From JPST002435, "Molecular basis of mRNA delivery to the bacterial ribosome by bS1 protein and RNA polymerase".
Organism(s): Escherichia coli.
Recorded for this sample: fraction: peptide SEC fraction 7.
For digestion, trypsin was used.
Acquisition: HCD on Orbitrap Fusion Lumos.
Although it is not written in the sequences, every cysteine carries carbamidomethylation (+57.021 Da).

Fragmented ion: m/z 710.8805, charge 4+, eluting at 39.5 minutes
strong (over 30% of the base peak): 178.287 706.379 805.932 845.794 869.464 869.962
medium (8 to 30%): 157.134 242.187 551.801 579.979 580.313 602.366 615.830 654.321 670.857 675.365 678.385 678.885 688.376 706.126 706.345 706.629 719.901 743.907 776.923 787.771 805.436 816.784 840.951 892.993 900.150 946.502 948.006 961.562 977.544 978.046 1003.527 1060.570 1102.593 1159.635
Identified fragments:
242.187 int(IK)
551.801 b12 2+
580.313 b13 2+
602.366 y5
615.830 b14 2+
675.365 y27 4+
678.385 y12 2+
678.885 y12 2+ isotope
706.379 p-H2O 4+
706.629 p-NH3 4+
719.901 y13-H2O 2+
787.771 y24 3+
805.932 y15 2+
816.784 y25 3+
845.794 y26 3+
869.962 y17 2+
900.150 y27 3+
946.502 b10
948.006 y19 2+
1003.527 b11
1060.570 y9
1102.593 b12
1159.635 y10
Rank 1: AAYSSGKPAIGVGAGN(-17.03)TPVVIDETADIKR
Estimated confidence: 40%